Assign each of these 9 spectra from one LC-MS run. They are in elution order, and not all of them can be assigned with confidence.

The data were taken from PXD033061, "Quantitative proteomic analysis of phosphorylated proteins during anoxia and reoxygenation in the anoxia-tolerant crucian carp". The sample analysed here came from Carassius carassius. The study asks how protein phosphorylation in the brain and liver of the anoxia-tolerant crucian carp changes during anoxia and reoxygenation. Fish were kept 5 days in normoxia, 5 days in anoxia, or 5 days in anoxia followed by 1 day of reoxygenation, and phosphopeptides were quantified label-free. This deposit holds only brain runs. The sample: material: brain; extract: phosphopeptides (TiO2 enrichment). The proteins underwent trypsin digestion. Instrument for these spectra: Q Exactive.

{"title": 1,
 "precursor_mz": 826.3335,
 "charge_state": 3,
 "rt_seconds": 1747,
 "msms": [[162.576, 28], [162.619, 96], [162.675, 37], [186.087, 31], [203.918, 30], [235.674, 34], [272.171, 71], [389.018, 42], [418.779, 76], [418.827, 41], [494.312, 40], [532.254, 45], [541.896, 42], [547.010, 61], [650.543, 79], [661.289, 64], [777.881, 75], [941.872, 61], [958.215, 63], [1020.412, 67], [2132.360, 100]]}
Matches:
1. ANLGDEEGNEDQGQNNMENENR 60%
Explained peaks: 186.087: b(2) | 532.254: y(4) | 661.289: y(5) | 1020.412: y(8)

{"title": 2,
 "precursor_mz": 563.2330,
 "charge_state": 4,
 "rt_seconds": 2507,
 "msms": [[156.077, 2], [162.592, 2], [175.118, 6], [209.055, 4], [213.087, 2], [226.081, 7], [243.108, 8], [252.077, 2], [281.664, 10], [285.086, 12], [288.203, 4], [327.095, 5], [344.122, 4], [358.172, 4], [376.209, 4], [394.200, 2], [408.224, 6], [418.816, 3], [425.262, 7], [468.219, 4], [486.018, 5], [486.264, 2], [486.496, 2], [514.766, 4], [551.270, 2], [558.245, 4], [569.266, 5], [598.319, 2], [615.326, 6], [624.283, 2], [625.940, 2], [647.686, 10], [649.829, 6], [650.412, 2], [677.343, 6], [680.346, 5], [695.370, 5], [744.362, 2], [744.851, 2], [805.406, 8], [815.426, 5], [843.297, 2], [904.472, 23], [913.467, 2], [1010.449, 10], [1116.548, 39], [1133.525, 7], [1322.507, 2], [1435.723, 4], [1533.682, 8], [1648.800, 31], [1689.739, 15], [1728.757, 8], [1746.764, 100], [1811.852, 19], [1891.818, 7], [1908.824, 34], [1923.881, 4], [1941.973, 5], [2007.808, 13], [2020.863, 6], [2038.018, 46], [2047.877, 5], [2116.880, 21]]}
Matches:
1. NQYGS[Phospho]SHS[Phospho]LPDVQDHHIR 50%
2. NQYGSS[Phospho]HS[Phospho]LPDVQDHHIR 35%
3. NQY[Phospho]GSSHS[Phospho]LPDVQDHHIR 10%
Explained peaks, taking the likeliest candidate: 175.118: y(1) | 213.087: int PD | 226.081: b(2)-17 | 243.108: b(2) | 281.664: y(4)(2+) | 288.203: y(2) | 394.200: y(6)-18(2+) | 425.262: y(3) | 615.326: y(10)(2+) | 649.829: y(11)-98(2+) | 677.343: y(5) | 805.406: y(6) | 904.472: y(7) | 1116.548: y(9) | 1435.723: y(12)-98 | 1533.682: y(12) | 1689.739: y(14)-98 | 1746.764: y(15)-98 | 2007.808: y(16)

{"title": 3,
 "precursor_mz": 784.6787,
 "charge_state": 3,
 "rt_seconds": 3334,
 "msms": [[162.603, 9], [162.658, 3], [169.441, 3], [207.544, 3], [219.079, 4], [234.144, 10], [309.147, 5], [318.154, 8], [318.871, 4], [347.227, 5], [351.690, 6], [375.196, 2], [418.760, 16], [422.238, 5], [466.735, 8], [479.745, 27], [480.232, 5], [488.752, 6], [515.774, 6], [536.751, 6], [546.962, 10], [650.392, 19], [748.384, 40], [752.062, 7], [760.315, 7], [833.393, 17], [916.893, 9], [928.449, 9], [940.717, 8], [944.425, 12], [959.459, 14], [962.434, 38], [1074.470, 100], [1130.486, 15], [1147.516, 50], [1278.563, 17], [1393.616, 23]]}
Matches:
1. RGHNTS[Phospho]IIDMGQEDENQLSK 65%
2. RGHNT[Phospho]SIIDMGQEDENQLSK 25%
Explained peaks, taking the likeliest candidate: 234.144: y(2) | 318.154: b(6)-98(2+) | 347.227: y(3) | 480.232: b(8)(2+) | 488.752: b(9)-98(2+) | 536.751: y(9)-18(2+) | 748.384: b(7)-98 | 760.315: b(13)(2+) | 833.393: y(7) | 944.425: y(8)-18 | 959.459: b(8) | 962.434: y(8) | 1074.470: b(9) | 1130.486: y(10)-17 | 1147.516: y(10) | 1278.563: y(11) | 1393.616: y(12)

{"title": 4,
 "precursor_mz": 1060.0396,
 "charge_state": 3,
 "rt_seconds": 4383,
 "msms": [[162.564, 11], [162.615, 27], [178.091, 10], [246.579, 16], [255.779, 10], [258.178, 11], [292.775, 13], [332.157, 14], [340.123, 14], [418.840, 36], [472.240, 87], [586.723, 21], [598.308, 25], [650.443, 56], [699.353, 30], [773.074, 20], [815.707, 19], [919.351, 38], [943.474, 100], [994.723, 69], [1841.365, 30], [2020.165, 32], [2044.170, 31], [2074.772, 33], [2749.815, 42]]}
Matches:
1. SFHSDSEEYEDS[Phospho]DSES[Phospho]EDPFTSHQAR 10%
2. SFHSDSEEYEDSDS[Phospho]ES[Phospho]EDPFTSHQAR 10%
3. SFHSDSEEYEDS[Phospho]DS[Phospho]ESEDPFTSHQAR 5%
Explained peaks, taking the likeliest candidate: 340.123: int HSD | 472.240: y(8)(2+) | 598.308: y(5) | 699.353: y(6) | 919.351: b(8) | 943.474: y(8)

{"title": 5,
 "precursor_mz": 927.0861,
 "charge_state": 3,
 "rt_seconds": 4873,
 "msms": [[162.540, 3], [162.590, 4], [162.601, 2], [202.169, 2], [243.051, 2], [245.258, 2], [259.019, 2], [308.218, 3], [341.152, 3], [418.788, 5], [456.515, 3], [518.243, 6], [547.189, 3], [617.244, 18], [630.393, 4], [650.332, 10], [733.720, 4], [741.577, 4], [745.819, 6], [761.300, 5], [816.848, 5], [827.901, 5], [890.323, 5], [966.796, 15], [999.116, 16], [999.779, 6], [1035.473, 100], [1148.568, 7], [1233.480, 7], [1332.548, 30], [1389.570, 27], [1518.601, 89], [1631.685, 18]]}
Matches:
1. NDQEHHEDVEVGELLPNEDGTFQK 90%
Calculated monoisotopic mass: 2778.2369 Da
Explained peaks: 518.243: y(9)(2+) | 617.244: b(10)(2+) | 761.300: b(6) | 1035.473: y(9) | 1148.568: y(10) | 1233.480: b(10) | 1332.548: b(11) | 1389.570: b(12) | 1518.601: b(13) | 1631.685: b(14)

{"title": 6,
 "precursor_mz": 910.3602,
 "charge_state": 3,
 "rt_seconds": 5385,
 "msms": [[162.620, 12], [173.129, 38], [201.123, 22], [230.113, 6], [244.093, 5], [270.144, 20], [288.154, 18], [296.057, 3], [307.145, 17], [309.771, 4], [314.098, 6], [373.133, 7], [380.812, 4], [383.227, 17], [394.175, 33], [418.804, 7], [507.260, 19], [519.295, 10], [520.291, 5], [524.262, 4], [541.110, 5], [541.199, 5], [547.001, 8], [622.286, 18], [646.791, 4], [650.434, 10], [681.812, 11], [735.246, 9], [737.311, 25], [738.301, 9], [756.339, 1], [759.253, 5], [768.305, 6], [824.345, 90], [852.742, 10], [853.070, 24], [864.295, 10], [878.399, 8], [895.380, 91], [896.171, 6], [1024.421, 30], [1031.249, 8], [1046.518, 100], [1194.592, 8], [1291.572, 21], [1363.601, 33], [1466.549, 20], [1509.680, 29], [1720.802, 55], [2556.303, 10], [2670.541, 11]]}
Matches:
1. SLSITQDQEYES[Phospho]DEEASDDLSC[Carbamidomethyl]K 85%
2. SLSIT[Phospho]QDQEYESDEEASDDLSC[Carbamidomethyl]K 5%
3. SLSITQDQEY[Phospho]ESDEEASDDLSC[Carbamidomethyl]K 5%
Calculated monoisotopic mass: 2728.0583 Da
Explained peaks, taking the likeliest candidate: 173.129: a(2) | 201.123: b(2) | 230.113: int TQ | 244.093: int QD | 270.144: b(3)-18 | 288.154: b(3) | 307.145: y(2) | 373.133: int DQE | 383.227: b(4)-18 | 394.175: y(3) | 507.260: y(4) | 622.286: y(5) | 737.311: y(6) | 824.345: y(7) | 864.295: y(14)(2+) | 895.380: y(8) | 1024.421: y(9) | 1363.601: b(12)-98 | 1466.549: y(13)-98

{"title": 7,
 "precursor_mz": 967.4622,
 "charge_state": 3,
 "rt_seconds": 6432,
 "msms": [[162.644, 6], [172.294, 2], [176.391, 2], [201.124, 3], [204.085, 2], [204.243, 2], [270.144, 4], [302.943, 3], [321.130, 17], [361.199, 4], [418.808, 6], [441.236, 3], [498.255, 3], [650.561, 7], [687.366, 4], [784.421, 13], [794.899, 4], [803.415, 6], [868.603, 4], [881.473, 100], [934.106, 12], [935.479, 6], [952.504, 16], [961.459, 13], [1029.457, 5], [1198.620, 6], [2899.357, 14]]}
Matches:
1. SLS[Phospho]LDFGGLSHAHSTLSSAAPPPVTQDK 30%
2. SLSLDFGGLSHAHS[Phospho]TLSSAAPPPVTQDK 20%
3. SLSLDFGGLS[Phospho]HAHSTLSSAAPPPVTQDK 15%
4. SLSLDFGGLSHAHST[Phospho]LSSAAPPPVTQDK 10%
Explained peaks, taking the likeliest candidate: 201.124: b(2) | 270.144: b(3)-98 | 441.236: y(8)(2+) | 498.255: b(5)-98 | 687.366: y(6) | 784.421: y(7) | 881.473: y(8) | 935.479: y(9)-17 | 952.504: y(9) | 961.459: parent-18(3+)

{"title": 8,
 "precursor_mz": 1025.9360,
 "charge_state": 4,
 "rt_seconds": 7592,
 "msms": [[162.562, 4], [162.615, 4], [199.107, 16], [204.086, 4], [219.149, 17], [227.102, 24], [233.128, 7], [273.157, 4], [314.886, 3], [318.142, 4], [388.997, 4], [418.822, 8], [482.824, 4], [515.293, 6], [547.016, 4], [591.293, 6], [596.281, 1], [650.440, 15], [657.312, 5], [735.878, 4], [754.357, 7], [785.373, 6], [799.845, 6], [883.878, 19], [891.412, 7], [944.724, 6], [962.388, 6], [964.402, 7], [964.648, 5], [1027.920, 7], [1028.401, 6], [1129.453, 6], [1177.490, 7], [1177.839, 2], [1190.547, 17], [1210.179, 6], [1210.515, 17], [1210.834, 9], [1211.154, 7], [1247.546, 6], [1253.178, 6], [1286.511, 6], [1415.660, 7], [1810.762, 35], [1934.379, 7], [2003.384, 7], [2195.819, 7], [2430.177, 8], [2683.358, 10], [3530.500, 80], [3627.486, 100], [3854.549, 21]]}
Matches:
1. FVPEPYGLEDDQRS[Phospho]LGYDEPDYGMGPAMHYSTMPR 70%
2. FVPEPY[Phospho]GLEDDQRSLGYDEPDYGMGPAMHYSTMPR 10%
3. FVPEPYGLEDDQRSLGY[Phospho]DEPDYGMGPAMHYSTMPR 5%
Explained peaks, taking the likeliest candidate: 219.149: a(2) | 318.142: int PYG | 591.293: y(5) | 754.357: y(6) | 799.845: y(14)(2+) | 891.412: y(7) | 964.402: y(33)(4+) | 964.648: y(33)(4+) iso1 | 1027.920: y(18)(2+) | 1129.453: y(20)-17(2+) | 1190.547: y(10) | 1210.179: y(31)(3+) | 1210.515: y(31)(3+) iso1 | 1247.546: y(11) | 1253.178: y(32)(3+) | 1810.762: y(16) | 3530.500: y(31)-98 | 3854.549: y(33)

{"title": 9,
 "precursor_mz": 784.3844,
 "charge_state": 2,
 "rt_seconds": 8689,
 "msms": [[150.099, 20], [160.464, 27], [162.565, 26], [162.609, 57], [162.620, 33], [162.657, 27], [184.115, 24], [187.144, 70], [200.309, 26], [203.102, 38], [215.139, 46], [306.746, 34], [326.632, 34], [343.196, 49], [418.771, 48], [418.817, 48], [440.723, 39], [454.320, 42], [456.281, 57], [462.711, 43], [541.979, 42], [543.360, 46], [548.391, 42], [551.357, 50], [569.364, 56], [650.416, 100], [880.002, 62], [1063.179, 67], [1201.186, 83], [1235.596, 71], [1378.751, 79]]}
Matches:
1. TLQLLTQAS[Phospho]LESSP 40%
2. TLQLLTQASLES[Phospho]SP 35%
3. TLQLLT[Phospho]QASLESSP 10%
Explained peaks, taking the likeliest candidate: 187.144: a(2) | 203.102: y(2) | 215.139: b(2) | 343.196: b(3) | 456.281: b(4) | 551.357: b(5)-18 | 569.364: b(5)